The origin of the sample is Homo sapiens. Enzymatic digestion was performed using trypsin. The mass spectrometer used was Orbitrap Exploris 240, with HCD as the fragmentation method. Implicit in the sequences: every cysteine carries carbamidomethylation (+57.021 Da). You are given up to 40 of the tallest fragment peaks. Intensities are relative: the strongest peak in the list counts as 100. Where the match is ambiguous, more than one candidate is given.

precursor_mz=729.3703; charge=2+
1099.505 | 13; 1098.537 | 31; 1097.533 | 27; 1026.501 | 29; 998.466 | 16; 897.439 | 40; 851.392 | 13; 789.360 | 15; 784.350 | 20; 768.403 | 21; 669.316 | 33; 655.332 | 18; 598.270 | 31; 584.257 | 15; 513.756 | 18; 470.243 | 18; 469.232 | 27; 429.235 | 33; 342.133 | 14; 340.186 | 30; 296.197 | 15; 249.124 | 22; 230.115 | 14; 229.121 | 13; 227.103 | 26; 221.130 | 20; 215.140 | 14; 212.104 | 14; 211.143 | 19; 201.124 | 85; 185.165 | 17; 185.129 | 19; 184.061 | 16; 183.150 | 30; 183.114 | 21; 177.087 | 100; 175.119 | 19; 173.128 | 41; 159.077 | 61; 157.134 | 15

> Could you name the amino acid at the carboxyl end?
Alanine (A).

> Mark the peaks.
- y2, 177.087
- b2, 201.124
- b4, 429.235
- b6, 655.332
- b9, 1026.501
- b10, 1097.533
- y2-H2O, 159.077
- y3-H2O, 230.115
- b2-H2O, 183.114
- b3-H2O, 296.197
- a2, 173.128
- int. AL-CO, 157.134
- int. AL, 185.129
- int. TL, 215.140
- int. PE, 227.103
- int. PEL, 340.186
- int. DPE, 342.133
- int. PELE, 469.232
- int. PELEE, 598.270
- b10 13C, 1098.537

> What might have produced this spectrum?
* VTLDPELEEALASA [99%]

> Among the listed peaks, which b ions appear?
b2, b4, b6, b9 and b10.

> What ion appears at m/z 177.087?
m/z 177.087 is assigned as y2, that is, the last 2 residues (SA), charge 1+.

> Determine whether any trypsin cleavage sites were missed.
Missed cleavages: none.